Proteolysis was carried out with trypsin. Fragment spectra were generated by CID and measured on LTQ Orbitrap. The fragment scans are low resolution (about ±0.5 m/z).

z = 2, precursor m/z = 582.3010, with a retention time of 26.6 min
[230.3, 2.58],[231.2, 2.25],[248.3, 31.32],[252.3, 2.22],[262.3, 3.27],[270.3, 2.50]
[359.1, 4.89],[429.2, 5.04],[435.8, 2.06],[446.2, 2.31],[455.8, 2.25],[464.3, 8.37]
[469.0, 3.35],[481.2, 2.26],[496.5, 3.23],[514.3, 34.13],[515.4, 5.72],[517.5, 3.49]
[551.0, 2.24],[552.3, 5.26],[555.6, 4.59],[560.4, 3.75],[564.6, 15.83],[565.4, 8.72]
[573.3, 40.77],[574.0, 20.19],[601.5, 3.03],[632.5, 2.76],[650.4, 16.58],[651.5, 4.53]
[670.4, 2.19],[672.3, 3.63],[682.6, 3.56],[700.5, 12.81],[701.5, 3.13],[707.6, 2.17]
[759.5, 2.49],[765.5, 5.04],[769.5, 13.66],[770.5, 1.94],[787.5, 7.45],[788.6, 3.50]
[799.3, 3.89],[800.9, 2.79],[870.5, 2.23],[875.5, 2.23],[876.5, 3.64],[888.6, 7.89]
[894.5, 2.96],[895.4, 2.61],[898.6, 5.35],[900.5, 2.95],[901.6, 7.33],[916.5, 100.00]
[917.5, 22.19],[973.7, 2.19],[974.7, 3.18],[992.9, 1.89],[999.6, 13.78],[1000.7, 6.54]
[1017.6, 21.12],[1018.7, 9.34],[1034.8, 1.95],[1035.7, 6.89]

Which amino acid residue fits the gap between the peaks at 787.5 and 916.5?
Observed difference: 129.0. Matching residue: glutamate (E). Residue mass: 129.0.

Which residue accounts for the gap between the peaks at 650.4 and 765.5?
The residue mass of aspartate (D) is 115.0, which matches the gap of 115.1.

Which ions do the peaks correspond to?
916.5 (b8), 573.3 (parent-H2O 2+), 514.3 (b4), 248.3 (y2), 917.5 (b8 isotope), 1017.6 (b9), 650.4 (y6), 999.6 (b9-H2O), 769.5 (b7-H2O), 700.5 (b6), 1018.7 (b9 isotope), 464.3 (y4), 787.5 (b7), 515.4 (b4 isotope), 898.6 (b8-H2O), 765.5 (y7), 651.5 (y6 isotope), 876.5 (y8-H2O), 788.6 (b7 isotope), 701.5 (b6 isotope), 894.5 (y8), 632.5 (y6-H2O), 230.3 (y2-H2O), 270.3 (b2), 759.5 (a7), 252.3 (b2-H2O)

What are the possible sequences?
LREDSVSETK, probability 99%